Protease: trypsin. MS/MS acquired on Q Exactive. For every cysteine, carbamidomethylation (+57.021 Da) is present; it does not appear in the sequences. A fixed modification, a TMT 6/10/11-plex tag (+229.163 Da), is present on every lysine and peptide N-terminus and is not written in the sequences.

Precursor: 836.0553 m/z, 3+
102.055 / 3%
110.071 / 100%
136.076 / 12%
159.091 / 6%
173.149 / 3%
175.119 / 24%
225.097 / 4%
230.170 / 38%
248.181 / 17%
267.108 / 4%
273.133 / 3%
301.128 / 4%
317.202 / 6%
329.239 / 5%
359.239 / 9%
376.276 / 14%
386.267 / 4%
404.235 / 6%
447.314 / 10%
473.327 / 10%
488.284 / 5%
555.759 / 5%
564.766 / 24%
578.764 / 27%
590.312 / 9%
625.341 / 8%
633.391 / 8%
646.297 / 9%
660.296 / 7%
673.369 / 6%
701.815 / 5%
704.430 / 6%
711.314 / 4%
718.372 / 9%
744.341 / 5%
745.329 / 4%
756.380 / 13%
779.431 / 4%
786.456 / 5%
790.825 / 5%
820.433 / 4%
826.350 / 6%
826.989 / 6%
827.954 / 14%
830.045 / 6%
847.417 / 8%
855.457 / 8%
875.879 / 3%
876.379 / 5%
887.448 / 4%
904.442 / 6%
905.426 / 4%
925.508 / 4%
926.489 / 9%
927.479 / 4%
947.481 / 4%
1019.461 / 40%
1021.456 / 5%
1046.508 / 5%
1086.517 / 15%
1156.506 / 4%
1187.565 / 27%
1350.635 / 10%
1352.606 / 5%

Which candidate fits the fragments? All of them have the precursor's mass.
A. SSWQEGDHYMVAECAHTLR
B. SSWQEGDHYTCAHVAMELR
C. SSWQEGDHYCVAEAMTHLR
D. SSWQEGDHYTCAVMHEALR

D

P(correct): 99%
Labelled peaks: 102.055 (E immonium), 110.071 (H immonium), 136.076 (Y immonium), 159.091 (W immonium), 175.119 (y1), 230.170 (cleaved tag), 267.108 (int. HE), 273.133 (int. HY-CO), 301.128 (int. HY), 317.202 (b1), 359.239 (y3), 404.235 (b2), 488.284 (y4), 578.764 (b8 2+), 590.312 (b3), 625.341 (y5), 660.296 (b9 2+), 701.815 (b10-H2O 2+), 718.372 (b4), 744.341 (y12 2+), 756.380 (y6), 790.825 (b11 2+), 826.350 (b12 2+), 830.045 (precursor-H2O 3+), 847.417 (b5), 855.457 (y7), 875.879 (b13 2+), 876.379 (b13 2+ isotope), 904.442 (b6), 926.489 (y8), 1019.461 (b7), 1086.517 (y9), 1156.506 (b8), 1187.565 (y10), 1350.635 (y11)